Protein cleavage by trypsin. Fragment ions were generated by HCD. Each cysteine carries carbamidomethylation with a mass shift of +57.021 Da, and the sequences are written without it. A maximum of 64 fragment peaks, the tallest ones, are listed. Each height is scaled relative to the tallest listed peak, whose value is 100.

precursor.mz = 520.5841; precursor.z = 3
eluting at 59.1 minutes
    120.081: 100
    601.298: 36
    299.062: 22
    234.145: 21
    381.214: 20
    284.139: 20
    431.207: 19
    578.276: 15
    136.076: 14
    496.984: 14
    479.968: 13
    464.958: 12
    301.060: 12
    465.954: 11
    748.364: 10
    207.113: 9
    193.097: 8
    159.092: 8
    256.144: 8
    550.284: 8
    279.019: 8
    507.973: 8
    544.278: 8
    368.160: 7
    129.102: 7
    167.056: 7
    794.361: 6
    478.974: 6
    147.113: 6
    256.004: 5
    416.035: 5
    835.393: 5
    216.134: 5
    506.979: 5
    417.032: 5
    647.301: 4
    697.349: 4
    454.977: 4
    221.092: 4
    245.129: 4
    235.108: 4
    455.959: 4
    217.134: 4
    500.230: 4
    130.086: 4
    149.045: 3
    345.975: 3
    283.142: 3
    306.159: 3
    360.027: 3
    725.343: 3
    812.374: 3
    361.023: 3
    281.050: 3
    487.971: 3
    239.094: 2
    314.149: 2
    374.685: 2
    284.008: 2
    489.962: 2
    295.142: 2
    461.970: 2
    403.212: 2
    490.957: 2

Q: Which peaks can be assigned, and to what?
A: 147.113 [y1], 234.145 [y2], 381.214 [y3], 544.278 [y4], 601.298 [y5], 748.364 [y6], 374.685 [y6(2+)], 835.393 [y7], 245.129 [b2], 431.207 [b3], 578.276 [b4], 725.343 [b5], 812.374 [b6], 129.102 [y1-H2O], 130.086 [y1-NH3], 216.134 [y2-H2O], 794.361 [b6-H2O], 217.134 [a2], 403.212 [a3], 550.284 [a4], 697.349 [a5], 193.097 [internal GY-CO], 207.113 [internal FS-CO], 221.092 [internal GY], 235.108 [internal FS], 256.144 [internal PW-CO], 284.139 [internal PW], 295.142 [internal FF], 368.160 [internal FGY], 120.081 [immonium F], 136.076 [immonium Y], 159.092 [immonium W]

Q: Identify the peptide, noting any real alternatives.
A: FPWFFSFGYFSK
Conf.: 99%